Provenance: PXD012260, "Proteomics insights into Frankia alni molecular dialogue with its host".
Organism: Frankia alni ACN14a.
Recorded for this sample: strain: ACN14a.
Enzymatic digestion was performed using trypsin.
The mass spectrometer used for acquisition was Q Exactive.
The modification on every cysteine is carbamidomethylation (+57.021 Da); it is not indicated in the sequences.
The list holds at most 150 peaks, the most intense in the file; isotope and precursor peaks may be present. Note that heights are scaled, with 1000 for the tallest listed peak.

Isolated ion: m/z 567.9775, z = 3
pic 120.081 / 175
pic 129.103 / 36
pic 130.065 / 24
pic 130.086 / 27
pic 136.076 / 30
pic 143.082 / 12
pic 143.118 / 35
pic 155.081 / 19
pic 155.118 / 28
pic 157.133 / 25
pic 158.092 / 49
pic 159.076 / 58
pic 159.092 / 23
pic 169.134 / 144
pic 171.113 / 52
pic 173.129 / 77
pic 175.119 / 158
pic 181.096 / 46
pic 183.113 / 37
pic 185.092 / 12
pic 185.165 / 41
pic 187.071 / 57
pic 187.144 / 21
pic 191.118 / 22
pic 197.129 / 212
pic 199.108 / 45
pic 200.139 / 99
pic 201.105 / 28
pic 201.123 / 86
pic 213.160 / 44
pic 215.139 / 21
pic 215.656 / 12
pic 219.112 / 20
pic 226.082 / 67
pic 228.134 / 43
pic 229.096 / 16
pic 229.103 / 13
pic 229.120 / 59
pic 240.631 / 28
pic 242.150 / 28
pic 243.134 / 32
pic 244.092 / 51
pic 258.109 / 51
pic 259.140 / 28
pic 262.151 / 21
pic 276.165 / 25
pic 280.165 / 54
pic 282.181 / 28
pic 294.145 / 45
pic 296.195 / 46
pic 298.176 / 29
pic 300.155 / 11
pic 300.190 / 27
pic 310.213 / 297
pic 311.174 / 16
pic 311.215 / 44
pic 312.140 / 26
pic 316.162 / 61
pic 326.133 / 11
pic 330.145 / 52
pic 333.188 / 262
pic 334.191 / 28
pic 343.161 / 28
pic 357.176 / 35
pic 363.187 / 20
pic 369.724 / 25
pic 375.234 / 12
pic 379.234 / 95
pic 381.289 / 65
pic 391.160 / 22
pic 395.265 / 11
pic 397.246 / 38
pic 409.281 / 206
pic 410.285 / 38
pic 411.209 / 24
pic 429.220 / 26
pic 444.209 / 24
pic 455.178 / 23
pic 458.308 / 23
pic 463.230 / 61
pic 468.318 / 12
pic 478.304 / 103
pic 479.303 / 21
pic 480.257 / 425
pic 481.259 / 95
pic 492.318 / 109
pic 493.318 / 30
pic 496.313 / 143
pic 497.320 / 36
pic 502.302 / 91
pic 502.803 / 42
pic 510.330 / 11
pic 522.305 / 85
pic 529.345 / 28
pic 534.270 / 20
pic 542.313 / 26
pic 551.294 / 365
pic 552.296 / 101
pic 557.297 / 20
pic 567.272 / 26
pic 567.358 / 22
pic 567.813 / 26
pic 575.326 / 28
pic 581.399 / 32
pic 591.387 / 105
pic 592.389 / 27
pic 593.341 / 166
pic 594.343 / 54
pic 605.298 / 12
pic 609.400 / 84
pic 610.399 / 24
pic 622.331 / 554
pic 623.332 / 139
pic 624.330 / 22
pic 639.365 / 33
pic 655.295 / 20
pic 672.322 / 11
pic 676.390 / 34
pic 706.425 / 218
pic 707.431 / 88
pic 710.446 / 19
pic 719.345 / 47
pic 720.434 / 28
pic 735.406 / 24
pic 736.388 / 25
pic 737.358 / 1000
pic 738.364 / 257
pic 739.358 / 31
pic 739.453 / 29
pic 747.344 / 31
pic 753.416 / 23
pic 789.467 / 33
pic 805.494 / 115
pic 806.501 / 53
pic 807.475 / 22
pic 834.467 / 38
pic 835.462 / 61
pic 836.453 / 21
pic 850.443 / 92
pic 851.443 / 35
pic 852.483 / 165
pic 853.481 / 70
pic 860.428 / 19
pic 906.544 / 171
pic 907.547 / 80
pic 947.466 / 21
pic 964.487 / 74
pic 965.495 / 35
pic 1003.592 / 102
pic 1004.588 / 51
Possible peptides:
#1 PVLVSLENIDAAFGTR [0.99]
Molecular formula: C76H124N20O24
Backbone bonds with an ion: 14 of 15
Protein: ABC transporter ATP-binding subunit (FRAAL6277, Q0RCC6)
Species: Frankia alni
Neutral mass: 1700.911 Da
Peptide ends: one end was not made by the enzyme
Explained peaks: 175.119 y(1) +R, 276.165 y(2) +T, 333.188 y(3) +G, 480.257 y(4) +F, 240.631 y(4)²⁺, 551.294 y(5) +A, 622.331 y(6) +A, 737.358 y(7) +D, 850.443 y(8) +I, 964.487 y(9) +N, 197.129 b(2) +PV, 310.213 b(3) +L, 409.281 b(4) +V, 496.313 b(5) +S, 609.400 b(6) +L, 852.483 b(8) +EN, 158.092 y(1)-NH3, 259.140 y(2)-NH3, 316.162 y(3)-NH3, 463.230 y(4)-NH3, 534.270 y(5)-NH3, 719.345 y(7)-H2O, 947.466 y(9)-NH3, 478.304 b(5)-H2O, 591.387 b(6)-H2O, 720.434 b(7)-H2O, 834.467 b(8)-H2O, 835.462 b(8)-NH3, 169.134 a(2), 381.289 a(4), 468.318 a(5), 581.399 a(6), 143.082 internal AA, 159.076 internal GT, 173.129 internal SL-CO, 183.113 internal SL-H2O, 185.165 internal VL-CO, 187.071 internal DA, 191.118 internal AF-CO, 200.139 internal NI-CO, 201.123 internal SL, 213.160 internal VL, 215.139 internal LE-CO, 219.112 internal AF, 226.082 internal EN-H2O, 228.134 internal NI, 229.120 internal ID, 243.134 internal LE, 244.092 internal EN, 258.109 internal DAA, 282.181 internal LVS-H2O, 300.155 internal IDA, 300.190 internal LVS, 343.161 internal NID, 357.176 internal LEN, 444.209 internal SLEN, 120.081 imm(F), 311.215 b(3) isotope, 334.191 y(3) isotope, 410.285 b(4) isotope, 479.303 b(5)-H2O isotope, 481.259 y(4) isotope, 497.320 b(5) isotope, 552.296 y(5) isotope, 592.389 b(6)-H2O isotope, 610.399 b(6) isotope, 623.332 y(6) isotope, 624.330 y(6) 2nd isotope, 738.364 y(7) isotope, 851.443 y(8) isotope, 853.481 b(8) isotope, 965.495 y(9) isotope